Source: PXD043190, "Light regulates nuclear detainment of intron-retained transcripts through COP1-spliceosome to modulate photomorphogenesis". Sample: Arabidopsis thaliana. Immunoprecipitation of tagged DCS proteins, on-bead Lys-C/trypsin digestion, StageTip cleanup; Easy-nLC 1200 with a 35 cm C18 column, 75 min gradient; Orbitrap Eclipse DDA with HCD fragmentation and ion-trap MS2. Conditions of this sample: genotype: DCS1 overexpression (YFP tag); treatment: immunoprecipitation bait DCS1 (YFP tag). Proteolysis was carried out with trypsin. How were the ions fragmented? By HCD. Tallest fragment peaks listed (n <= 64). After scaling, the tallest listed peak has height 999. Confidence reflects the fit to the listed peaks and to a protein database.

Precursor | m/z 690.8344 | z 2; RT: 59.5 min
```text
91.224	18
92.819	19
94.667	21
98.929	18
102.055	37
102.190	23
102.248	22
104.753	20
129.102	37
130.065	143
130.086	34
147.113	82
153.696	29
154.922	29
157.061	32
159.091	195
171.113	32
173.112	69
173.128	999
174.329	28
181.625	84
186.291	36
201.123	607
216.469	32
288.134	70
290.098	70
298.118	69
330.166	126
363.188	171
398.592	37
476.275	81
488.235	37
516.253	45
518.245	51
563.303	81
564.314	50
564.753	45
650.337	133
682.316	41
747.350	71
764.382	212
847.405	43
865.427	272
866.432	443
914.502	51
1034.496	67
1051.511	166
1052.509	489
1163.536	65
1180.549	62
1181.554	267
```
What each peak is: a2 173.128 | b2 201.123 | y8 865.427 | y7 764.382 | imm. W 159.091 | y3 363.188 | y9 1051.511 | y6 650.337 | b3 330.166 | y1 147.113 | y5 563.303 | y4 476.275 | y7-NH3 747.350 | int(WT) 288.134 | y10-NH3 1163.536 | y10 1180.549 | b4 516.253 | p-NH3²⁺ 682.316 | imm. E 102.055 | y1-H2O 129.102 | y1-NH3 130.086
Proposed peptides: {"SLEWTNSSLSEK": 0.99}
Chemical formula: C59H93N15O23
Monoisotopic mass: 1379.6569 Da
Mass error: -1.9 ppm
Intensity explained: 60%
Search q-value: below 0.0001
Protein: Protein TIC 214 (TIC214, P56785)
Taxon: Arabidopsis thaliana
Neutral mass: 1379.654 Da